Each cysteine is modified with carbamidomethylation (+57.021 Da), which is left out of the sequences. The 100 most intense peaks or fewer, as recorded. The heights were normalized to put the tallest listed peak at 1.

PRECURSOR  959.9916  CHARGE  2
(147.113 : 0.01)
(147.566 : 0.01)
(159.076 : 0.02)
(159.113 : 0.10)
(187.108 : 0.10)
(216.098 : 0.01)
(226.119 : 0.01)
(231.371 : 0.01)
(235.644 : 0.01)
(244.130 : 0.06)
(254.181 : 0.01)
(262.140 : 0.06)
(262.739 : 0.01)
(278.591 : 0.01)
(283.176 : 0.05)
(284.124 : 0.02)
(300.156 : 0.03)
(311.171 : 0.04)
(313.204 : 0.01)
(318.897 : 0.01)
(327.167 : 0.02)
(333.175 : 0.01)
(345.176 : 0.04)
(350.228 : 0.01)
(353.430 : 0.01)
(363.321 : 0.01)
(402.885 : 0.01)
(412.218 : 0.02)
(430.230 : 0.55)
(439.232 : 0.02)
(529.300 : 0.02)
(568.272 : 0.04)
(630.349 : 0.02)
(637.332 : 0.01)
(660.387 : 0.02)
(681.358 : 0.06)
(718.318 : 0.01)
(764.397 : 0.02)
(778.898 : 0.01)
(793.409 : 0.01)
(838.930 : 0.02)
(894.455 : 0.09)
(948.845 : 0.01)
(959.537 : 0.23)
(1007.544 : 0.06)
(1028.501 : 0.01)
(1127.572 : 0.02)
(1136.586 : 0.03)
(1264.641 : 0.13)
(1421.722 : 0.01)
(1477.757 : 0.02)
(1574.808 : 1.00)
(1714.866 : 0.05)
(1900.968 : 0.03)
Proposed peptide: SVGTPGGVQEITYTVPADK
Match confidence: 99%
Other candidates: none
Modifications: none; Formula: C84H135N21O30; Calculated monoisotopic mass: 1917.9684 Da; Mass error: +0.1 ppm; Cleavages seen: 15 of 18; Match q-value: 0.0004; Protein: Far upstream element (FUSE) binding protein 3 (Fubp3, Q3TIX6); Protein positions: 347-365; Taxon: Mus musculus; Precursor neutral mass: 1917.969 Da; Specificity: one end was not made by the enzyme; Order not shown by the fragments: S1-V2, G6-V8
Marked peaks:
147.113,y(1)
159.076,int GT
159.113,a(2)
187.108,b(2)
226.119,b(3)-H2O
244.130,b(3)
262.140,y(2)
284.124,int PAD
311.171,int PGGV
327.167,b(4)-H2O
333.175,y(3)
345.176,b(4)
412.218,y(4)-H2O
430.230,y(4)
439.232,int PGGVQ
529.300,y(5)
568.272,int PGGVQE
630.349,y(6)
637.332,b(8)-H2O
778.898,y(15)-H2O++
793.409,y(7)
894.455,y(8)
1007.544,y(9)
1136.586,y(10)
1264.641,y(11)
1477.757,y(14)
1574.808,y(15)
1714.866,y(17)-H2O

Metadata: Organism: Mus musculus. The digest was prepared with trypsin. Mass spectrometer: Q Exactive HF. Fragment m/z values are singly charged equivalents where a charge could be assigned, and as recorded otherwise.